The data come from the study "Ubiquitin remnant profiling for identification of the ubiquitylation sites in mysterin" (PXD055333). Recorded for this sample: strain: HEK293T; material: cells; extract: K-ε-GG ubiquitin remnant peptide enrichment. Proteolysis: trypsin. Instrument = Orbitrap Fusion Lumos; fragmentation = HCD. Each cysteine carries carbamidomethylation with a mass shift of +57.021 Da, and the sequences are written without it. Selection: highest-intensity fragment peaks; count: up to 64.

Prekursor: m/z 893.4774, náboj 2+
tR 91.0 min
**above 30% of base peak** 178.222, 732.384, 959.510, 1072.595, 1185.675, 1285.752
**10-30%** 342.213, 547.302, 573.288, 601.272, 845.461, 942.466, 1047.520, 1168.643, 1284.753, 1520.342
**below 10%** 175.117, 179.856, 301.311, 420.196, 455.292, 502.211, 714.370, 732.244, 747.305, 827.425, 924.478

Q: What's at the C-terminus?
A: R = arginine.

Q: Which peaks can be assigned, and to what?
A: 175.117 [y1 +R], 547.302 [y4 +QML], 732.384 [y6 +GQ], 845.461 [y7 +I], 959.510 [y8 +N], 1072.595 [y9 +L], 1185.675 [y10 +L], 1284.753 [y11 +V], 502.211 [b3 +[+42.0106]-GCK[+114.0429]], 601.272 [b4 +V], 714.370 [b5 +L], 942.466 [y8-NH3], 1168.643 [y10-NH3], 924.478 [b7-NH3], 342.213 [internal K[+114.0429]V], 1285.752 [y11 M+1]

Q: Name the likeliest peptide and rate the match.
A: [+42.0106]-GCK[+114.0429]VLLNIGQQMLR [0.99]

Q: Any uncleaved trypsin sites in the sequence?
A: Missed sites: 0.

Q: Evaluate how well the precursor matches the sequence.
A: Taking 893.4767 as the calculated m/z, the error equals +0.7 ppm.